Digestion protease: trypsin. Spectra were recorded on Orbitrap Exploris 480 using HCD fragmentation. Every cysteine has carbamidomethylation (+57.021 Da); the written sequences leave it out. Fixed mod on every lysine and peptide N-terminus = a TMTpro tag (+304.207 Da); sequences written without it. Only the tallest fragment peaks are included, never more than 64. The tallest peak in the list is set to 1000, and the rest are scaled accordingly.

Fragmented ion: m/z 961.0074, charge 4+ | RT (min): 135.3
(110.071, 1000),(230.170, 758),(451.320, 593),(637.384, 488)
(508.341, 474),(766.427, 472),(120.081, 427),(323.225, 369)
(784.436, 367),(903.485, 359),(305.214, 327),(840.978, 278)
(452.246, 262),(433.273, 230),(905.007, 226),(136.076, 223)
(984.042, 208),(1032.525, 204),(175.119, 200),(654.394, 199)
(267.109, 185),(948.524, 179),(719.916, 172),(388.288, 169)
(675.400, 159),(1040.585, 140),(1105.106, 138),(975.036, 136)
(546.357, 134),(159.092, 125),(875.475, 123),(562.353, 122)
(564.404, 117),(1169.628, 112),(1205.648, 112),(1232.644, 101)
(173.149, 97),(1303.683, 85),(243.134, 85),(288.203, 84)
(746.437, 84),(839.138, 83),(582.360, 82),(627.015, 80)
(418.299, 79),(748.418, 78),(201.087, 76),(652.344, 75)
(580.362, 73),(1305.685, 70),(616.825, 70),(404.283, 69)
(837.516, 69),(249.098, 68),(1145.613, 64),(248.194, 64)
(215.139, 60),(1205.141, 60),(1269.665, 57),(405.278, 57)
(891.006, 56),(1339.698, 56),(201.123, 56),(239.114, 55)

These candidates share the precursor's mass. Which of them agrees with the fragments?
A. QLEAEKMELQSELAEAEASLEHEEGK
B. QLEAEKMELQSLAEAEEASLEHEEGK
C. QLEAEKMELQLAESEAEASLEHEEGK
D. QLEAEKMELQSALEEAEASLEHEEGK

Answer: D (QLEAEKMELQSALEEAEASLEHEEGK).

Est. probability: 0.99
What each peak is: Imm-H 110.071, internal-EA 201.087, internal-SL 201.123, internal-LE-28 215.139, internal-EH-28 239.114, internal-LE 243.134, internal-EH-18 249.098, internal-EH 267.109, whole tag 305.214, a1 405.278, b1 433.273, y1 451.320, y5^2 452.246, y2 508.341, b2 546.357, internal-EK 562.353, y8^2 616.825, y3 637.384, y9^2 652.344, b6^2 654.394, b3 675.400, b7^2 719.916, b4 746.437, y4-18 748.418, y4 766.427, b8^2 784.436, b9^2 840.978, b5 875.475, y5 903.485, b10^2 905.007, b11^2 948.524, b12-18^2 975.036, b12^2 984.042, y6 1032.525, b13^2 1040.585, b14^2 1105.106, y7 1145.613, b15^2 1169.628, b16^2 1205.141, b16^2 iso1 1205.648, y8 1232.644, b17^2 1269.665, y9 1303.683, b19-18^2 1339.698